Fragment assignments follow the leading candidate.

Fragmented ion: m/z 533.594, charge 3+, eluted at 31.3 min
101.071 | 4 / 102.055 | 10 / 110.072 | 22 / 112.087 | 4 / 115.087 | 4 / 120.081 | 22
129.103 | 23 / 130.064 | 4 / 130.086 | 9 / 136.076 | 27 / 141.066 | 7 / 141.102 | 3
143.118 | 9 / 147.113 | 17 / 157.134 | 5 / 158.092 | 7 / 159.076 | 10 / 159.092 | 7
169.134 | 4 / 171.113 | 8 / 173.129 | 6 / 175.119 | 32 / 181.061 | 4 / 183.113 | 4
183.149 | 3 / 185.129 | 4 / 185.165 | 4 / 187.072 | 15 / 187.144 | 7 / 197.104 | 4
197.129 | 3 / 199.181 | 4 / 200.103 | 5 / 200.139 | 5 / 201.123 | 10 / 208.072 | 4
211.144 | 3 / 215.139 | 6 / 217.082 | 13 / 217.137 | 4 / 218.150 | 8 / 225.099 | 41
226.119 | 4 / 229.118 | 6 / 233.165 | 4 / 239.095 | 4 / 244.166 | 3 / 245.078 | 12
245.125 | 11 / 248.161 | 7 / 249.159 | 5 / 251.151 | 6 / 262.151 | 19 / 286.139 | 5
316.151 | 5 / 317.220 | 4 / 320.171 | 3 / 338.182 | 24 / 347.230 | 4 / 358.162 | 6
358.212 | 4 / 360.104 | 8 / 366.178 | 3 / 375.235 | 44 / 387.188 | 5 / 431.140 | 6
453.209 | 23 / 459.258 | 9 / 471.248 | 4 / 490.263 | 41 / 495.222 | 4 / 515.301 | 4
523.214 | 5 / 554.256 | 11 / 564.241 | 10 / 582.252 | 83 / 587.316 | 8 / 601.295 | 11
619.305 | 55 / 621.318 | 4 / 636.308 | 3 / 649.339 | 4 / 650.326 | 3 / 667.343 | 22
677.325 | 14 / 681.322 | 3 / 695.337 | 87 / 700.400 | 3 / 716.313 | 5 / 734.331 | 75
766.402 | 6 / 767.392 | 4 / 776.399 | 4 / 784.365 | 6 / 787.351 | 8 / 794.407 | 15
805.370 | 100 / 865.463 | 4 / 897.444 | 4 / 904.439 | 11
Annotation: 805.37 is y7, 695.34 is b6, 582.25 is b5, 734.33 is y6, 619.31 is y5, 375.24 is y3, 490.26 is y4, 225.10 is b2, 175.12 is y1, 338.18 is b3, 453.21 is b4, 110.07 is imm. H, 667.34 is a6, 262.15 is y2, 187.07 is int(AD), 794.41 is b7, 677.33 is b6-H2O, 217.08 is int(DE-CO), 245.08 is int(DE), 601.30 is y5-H2O, 554.26 is a5, 904.44 is y8, 245.13 is y2-NH3, 102.06 is imm. E, 201.12 is int(LS), 159.08 is int(AD-CO), 564.24 is b5-H2O, 143.12 is int(VA-CO), 360.10 is int(DED), 787.35 is y7-H2O, 171.11 is int(VA), 158.09 is y1-NH3, 358.16 is int(LDE), 173.13 is int(LS-CO), 251.15 is int(HL), 431.14 is int(ADED), 229.12 is int(LD), 316.15 is int(DLS), 286.14 is int(VAD), 358.21 is y3-NH3, 495.22 is int(HLDE), 183.11 is int(LS-H2O), 112.09 is imm. R-NH3, 776.40 is b7-H2O, 197.10 is a2, 471.25 is int(LDEL), 366.18 is int(HLD), 320.17 is b3-H2O
Leading candidate: SHLDELVADEDLSR - 99%
Modifications: none
Chemical formula: C66H107N19O27
Bonds covered: 12 of 13
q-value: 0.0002
Neutral mass: 1597.760 Da

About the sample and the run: enzyme=trypsin. Mass spectrometer used: Q Exactive.